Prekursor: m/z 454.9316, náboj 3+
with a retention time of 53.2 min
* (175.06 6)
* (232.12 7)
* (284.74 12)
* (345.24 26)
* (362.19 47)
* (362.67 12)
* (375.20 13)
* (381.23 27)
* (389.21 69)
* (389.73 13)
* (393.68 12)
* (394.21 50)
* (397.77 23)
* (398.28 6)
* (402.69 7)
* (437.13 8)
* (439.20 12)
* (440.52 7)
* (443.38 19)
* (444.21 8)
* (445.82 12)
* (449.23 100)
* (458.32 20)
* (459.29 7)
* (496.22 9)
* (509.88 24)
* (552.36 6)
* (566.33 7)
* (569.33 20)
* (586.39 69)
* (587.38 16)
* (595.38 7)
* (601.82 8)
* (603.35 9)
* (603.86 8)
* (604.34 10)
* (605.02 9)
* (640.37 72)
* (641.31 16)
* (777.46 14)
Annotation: y1 +R (175.06), y2 +G (232.12), y3 +L (345.24), y4 +I (458.32), y5 +Q (586.39), y6^2 +H (362.19), y7^2 +A (397.77), b2 +[TMTpro]-YT (569.33), b3 +A (640.37), b4 +H (777.46), b4^2 (389.21), b6^2 +QI (509.88), b7^2 +L (566.33), p-H2O^3 (449.23), y4+i (459.29), y5+i (587.38), b3+i (641.31)
Peptide candidates: {"[TMTpro]-YTAHQILGR": "very strong, 99%"}
Modifications: a TMTpro tag on the N-terminus | Chemical formula: C55[13C]7H100N16[15N]2O16 | Precursor mass error: -0.8 ppm | Bond coverage: 7 of 8 | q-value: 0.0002 | Order not shown by the fragments: Y1-T2

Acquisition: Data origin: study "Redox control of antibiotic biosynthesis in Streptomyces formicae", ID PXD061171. Material from Streptomyces formicae was analysed. Sample details: material: whole-cell biomass; medium: SFM agar; time: 5 days growth. The protease here was trypsin. Note that the data were acquired on Orbitrap Eclipse with CID fragmentation. MS2 resolution: low (0.5 m/z tolerance).